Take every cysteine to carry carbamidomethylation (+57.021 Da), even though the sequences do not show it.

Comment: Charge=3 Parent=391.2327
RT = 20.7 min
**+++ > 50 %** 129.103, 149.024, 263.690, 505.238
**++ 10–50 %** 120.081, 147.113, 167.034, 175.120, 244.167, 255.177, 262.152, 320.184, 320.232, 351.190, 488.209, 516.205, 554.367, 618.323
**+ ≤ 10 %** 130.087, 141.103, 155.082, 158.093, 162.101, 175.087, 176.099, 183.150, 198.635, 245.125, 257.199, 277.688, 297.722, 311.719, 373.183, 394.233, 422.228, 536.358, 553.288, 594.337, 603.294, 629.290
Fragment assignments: {"175.120": "y1+ +R", "262.152": "y2+ +S", "505.238": "y4+ +NE", "618.323": "y5+ +I", "257.199": "b2+ +KK", "129.103": "b2++", "554.367": "b5+ +SPI", "277.688": "b5++", "158.093": "y1-NH3+", "245.125": "y2-NH3+", "373.183": "y3-H2O+", "488.209": "y4-NH3+", "536.358": "b5-H2O+"}
Leading candidate: KKSPIINESR
Probability correct: 0.99
PTMs: none
Chemical formula: C50H90N16O16
Calculated monoisotopic mass: 1170.6721 Da
Bond coverage: 5 of 9
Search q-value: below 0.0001
Protein match: Serine/threonine-protein kinase PRP4 homolog (PRP4K, Q13523)
Species: Homo sapiens
Observed mass: 1170.676 Da
Residues whose order the peaks leave open: S3-I5, N7-E8

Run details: In terms of species, the sample is from Homo sapiens. Sample details: strain: A375 melanoma cell line; material: cells; extract: streptavidin enrichment of biotinylated proteins. Protease for the digest: trypsin. Data were collected with HCD fragmentation on Q Exactive.